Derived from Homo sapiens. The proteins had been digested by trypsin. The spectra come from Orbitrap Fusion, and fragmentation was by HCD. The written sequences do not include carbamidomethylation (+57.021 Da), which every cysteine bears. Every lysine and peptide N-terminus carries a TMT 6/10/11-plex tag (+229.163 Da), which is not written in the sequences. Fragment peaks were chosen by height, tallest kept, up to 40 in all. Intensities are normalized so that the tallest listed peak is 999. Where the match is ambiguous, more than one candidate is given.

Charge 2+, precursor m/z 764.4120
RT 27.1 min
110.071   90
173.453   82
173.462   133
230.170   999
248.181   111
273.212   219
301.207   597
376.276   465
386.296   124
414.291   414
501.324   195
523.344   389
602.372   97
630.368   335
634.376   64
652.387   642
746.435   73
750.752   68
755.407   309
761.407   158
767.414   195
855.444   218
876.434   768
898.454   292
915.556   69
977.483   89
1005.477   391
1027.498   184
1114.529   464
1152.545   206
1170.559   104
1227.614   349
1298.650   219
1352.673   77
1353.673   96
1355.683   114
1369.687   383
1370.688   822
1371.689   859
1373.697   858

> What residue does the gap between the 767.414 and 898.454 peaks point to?
They sit 131.040 apart, and that matches methionine (M) (residue mass 131.040).

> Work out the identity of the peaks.
376.276 is y1, 523.344 is y2, 652.387 is y3, 767.414 is y4, 898.454 is y5, 1027.498 is y6, 1114.529 is y7, 1227.614 is y8, 301.207 is b1, 414.291 is b2, 501.324 is b3, 630.368 is b4, 761.407 is b5, 876.434 is b6, 1005.477 is b7, 1152.545 is b8, 634.376 is y3-H2O, 273.212 is a1, 386.296 is a2, 602.372 is a4, 977.483 is a7, 755.407 is precursor-H2O++, 230.170 is cleaved tag

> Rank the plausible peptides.
ALSEMDEFK (confident)

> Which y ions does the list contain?
y1, y2, y3, y4, y5, y6, y7 and y8.

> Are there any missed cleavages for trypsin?
None present.